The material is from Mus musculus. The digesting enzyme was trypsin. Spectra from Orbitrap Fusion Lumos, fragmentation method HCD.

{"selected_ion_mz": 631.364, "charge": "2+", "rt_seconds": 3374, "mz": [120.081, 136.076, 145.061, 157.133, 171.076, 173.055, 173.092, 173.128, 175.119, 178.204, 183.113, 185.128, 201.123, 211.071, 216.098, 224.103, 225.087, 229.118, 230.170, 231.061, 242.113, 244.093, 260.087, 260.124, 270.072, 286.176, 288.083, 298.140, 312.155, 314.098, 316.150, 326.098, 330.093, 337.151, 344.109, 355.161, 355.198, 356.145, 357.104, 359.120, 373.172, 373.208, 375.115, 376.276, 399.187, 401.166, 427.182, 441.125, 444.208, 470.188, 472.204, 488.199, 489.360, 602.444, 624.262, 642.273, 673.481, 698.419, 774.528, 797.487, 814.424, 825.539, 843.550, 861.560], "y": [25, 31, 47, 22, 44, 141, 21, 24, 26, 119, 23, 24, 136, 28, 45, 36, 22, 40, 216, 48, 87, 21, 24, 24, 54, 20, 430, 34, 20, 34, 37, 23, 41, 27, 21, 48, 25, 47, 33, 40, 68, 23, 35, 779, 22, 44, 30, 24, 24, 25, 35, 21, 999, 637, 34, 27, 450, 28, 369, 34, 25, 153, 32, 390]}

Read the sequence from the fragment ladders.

Given a precursor m/z of 631.364 and a charge of 2+, the neutral mass equals 1260.713 Da.

y series, read from the C-terminus, beginning at water plus a proton (19.018):
y1 376.276: +357.258 = K(+229.16)
y2 489.360: +113.084 = L/I
y3 602.444: +113.084 = L/I
y4 673.481: +71.037 = A
y5 774.528: +101.047 = T
y6 861.560: +87.032 = S
How far from the last y ion to MH+? 400.16 = a gap of unknown composition

b ladder as read from the N-terminus, with a proton (1.007) as the base:
b2 173.055: +172.048 = perhaps D + G (order unknown)
b3 288.083: +115.028 = D
b4 401.166: +113.083 = L/I
b5 488.199: +87.033 = S

Reading, N- to C-terminus: [172.048]DLSTALLK[+229.1629] (unresolved stretches are given as masses). L = Leu or Ile.

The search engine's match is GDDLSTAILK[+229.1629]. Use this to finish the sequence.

GD accounts for the 172.048 gap (calc. 172.048).
Its calculated mass is 1260.713 Da, and the precursor gives 1260.713.

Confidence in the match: 0.99
Fragment matches: 489.360 y2; 376.276 y1; 602.444 y3; 673.481 y4; 288.083 b3; 861.560 y6; 774.528 y5; 230.170 tag ion; 173.055 b2; 201.123 internal LS; 242.113 internal STA-H2O; 373.172 a4; 270.072 b3-H2O; 231.061 internal DD; 145.061 a2; 401.166 b4; 229.118 internal DL; 316.150 internal DLS; 298.140 internal DLS-H2O; 843.550 y6-H2O; 642.273 b7-H2O; 470.188 b5-H2O; 185.128 internal AI; 260.124 internal STA; 173.128 internal LS-CO; 260.087 a3; 373.208 internal LSTA; 183.113 internal LS-H2O; 157.133 internal AI-CO; 173.092 internal TA; 488.199 b5; 286.176 internal TAI